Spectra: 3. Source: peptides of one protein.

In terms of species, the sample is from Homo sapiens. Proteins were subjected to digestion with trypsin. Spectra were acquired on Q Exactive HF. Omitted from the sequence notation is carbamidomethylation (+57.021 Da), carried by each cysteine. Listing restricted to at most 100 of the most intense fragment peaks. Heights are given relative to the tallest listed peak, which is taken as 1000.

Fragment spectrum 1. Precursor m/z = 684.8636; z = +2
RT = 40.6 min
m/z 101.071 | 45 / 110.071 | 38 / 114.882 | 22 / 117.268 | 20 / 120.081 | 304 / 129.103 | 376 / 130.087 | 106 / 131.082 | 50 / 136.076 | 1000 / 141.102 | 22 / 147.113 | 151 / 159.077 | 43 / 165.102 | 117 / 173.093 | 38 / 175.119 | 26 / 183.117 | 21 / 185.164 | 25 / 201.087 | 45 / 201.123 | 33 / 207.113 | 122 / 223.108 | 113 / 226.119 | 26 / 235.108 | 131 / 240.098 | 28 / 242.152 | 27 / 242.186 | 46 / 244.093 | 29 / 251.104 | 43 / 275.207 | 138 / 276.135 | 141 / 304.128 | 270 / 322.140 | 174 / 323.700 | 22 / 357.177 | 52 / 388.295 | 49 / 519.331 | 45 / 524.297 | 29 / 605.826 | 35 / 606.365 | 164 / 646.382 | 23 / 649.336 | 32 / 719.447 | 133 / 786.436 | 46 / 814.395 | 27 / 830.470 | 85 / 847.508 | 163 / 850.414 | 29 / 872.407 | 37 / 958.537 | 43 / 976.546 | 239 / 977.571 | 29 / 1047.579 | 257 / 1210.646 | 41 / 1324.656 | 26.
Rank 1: ASYAEQLSMLKK (firm)
Matched peaks: 136.076 -> immonium Y, 129.103 -> y1-H2O, 304.128 -> b3-H2O, 1047.579 -> y9, 976.546 -> y8, 322.140 -> b3, 606.365 -> y5, 847.508 -> y7, 147.113 -> y1, 275.207 -> y2, 719.447 -> y6, 235.108 -> internal YA, 207.113 -> internal YA-CO, 223.108 -> internal SY-CO, 130.087 -> y1-NH3, 830.470 -> y7-NH3, 131.082 -> a2, 388.295 -> y3, 242.186 -> internal LK, 101.071 -> immonium Q, 201.087 -> internal AE, 519.331 -> y4, 251.104 -> internal SY, 159.077 -> b2, 958.537 -> y8-H2O, 1210.646 -> y10, 173.093 -> internal AE-CO, 605.826 -> y10++, 201.123 -> internal LS, 649.336 -> y11++, 524.297 -> y9++, 242.152 -> internal QL

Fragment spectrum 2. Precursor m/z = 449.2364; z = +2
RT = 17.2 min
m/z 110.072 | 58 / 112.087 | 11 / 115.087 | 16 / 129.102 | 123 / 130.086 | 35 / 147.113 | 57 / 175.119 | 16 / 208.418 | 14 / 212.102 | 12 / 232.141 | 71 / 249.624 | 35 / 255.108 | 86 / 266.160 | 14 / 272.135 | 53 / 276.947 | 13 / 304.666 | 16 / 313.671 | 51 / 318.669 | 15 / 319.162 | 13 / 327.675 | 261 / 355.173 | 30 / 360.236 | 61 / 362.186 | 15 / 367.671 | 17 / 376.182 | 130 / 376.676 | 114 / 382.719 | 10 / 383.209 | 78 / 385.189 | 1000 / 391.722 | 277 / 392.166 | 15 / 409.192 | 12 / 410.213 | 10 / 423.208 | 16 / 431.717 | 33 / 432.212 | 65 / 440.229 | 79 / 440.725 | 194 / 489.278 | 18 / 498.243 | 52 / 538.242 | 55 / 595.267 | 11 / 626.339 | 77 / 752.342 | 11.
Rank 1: DRHEGRK (firm)
Matched peaks: 391.722 -> y6++, 440.725 -> p-NH3++, 376.182 -> b6++, 129.102 -> y1-H2O, 255.108 -> b2-NH3, 440.229 -> p-H2O++, 383.209 -> y6-NH3++, 626.339 -> y5, 360.236 -> y3, 110.072 -> immonium H, 147.113 -> y1, 538.242 -> b4, 272.135 -> b2, 313.671 -> y5++, 130.086 -> y1-NH3, 489.278 -> y4, 367.671 -> b6-NH3++, 423.208 -> internal RHE, 304.666 -> y5-H2O++, 392.166 -> b3-NH3, 409.192 -> b3, 112.087 -> immonium R-NH3, 595.267 -> b5, 382.719 -> y6-H2O++

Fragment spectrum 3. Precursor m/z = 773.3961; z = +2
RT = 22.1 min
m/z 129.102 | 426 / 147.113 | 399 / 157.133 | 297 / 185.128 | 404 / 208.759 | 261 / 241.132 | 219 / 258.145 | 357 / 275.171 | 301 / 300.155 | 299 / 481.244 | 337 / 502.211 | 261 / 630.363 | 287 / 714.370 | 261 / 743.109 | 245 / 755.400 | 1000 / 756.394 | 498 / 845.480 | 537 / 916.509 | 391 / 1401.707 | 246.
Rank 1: LADSDQASKVQQQK (firm)
Matched peaks: 845.480 -> y7, 129.102 -> y1-H2O, 185.128 -> b2, 147.113 -> y1, 916.509 -> y8, 258.145 -> y2-NH3, 275.171 -> y2, 300.155 -> b3, 157.133 -> a2, 630.363 -> y5, 502.211 -> b5

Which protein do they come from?
Nuclear mitotic apparatus protein 1 (NUMA1, Q14980).